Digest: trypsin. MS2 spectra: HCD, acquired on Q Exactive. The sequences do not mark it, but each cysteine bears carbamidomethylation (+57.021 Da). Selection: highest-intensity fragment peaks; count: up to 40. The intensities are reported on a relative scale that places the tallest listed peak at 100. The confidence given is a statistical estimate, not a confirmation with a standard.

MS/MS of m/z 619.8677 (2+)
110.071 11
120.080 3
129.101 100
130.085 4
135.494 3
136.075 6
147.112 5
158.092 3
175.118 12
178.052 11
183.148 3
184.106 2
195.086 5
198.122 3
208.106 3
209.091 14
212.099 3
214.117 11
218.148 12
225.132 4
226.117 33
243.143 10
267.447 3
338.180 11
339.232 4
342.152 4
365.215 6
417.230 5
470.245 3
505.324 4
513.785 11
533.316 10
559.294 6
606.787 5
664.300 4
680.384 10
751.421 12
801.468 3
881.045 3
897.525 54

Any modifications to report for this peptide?
Nope.

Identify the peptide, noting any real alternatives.
#1 VNKPLKGHFAK (confident)

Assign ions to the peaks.
110.071 is imm. H, 120.080 is imm. F, 129.101 is y1-H2O, 130.085 is y1-NH3, 147.112 is y1, 214.117 is b2, 218.148 is y2, 342.152 is int GHF, 365.215 is y3, 470.245 is int KGHF, 533.316 is int PLKGH, 559.294 is y5, 680.384 is int PLKGHF, 897.525 is y8

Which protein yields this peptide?
Large ribosomal subunit protein uL3 (rplC, Q9L0E0), residues 64 to 74.